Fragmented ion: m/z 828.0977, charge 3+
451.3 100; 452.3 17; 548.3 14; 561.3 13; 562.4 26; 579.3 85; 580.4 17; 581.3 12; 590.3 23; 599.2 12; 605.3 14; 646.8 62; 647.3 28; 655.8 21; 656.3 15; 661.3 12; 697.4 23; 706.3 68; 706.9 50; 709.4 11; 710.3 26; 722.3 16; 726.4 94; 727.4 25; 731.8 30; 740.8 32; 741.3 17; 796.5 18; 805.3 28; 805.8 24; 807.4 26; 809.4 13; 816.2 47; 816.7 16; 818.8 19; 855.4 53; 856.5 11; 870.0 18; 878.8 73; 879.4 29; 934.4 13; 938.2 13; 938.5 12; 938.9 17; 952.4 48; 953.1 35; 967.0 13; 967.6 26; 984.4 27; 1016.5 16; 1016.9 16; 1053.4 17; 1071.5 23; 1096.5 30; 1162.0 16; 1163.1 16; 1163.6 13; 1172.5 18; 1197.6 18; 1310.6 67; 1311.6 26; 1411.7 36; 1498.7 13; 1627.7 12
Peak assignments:
  451.3 y1 +K(tmtpro)
  579.3 y2 +Q
  726.4 y3 +F
  855.4 y4 +E
  984.4 y5 +E
  1071.5 y6 +S
  1172.5 y7 +T
  710.3 b3 +(tmtpro)-FQ(deam)E
  967.6 b6 +LGS
  1096.5 b7 +E
  1197.6 b8 +T
  599.2 b8 2+
  1310.6 b9 +L
  655.8 b9 2+
  1411.7 b10 +T
  706.3 b10 2+
  1498.7 b11 +S
  1627.7 b12 +E
  878.8 b13 2+ +E
  952.4 b14 2+ +F
  561.3 y2-H2O
  590.3 b8-H2O 2+
  646.8 b9-H2O 2+
  697.4 b10-H2O 2+
  740.8 b11-H2O 2+
  870.0 b13-H2O 2+
  805.3 b12-H2O 2+ or b4-H2O
  1016.5 b15 2+ or y15 2+
  580.4 y2 13C
  727.4 y3 13C
  856.5 y4 13C
  1311.6 b9 13C
Best hit: (tmtpro)-FQ(deam)ELGSETLTSEEFQK(tmtpro)
Certainty: fairly confident
Other candidates: none in contention
Elemental formula: C98[13C]14H174N20[15N]4O38 | Theoretical neutral mass: 2481.2772 Da | Mass error: -2.4 ppm | Explained intensity: 64% | Backbone bonds with an ion: 11 of 15 | Precursor neutral mass: 2481.271 Da

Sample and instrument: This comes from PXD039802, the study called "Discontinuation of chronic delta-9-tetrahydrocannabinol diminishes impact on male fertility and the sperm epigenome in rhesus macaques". The sample analysed here came from Macaca mulatta. Proteolytic enzyme: trypsin. Spectrometer: Orbitrap Fusion. Expect fragment mass errors of up to 0.5 m/z.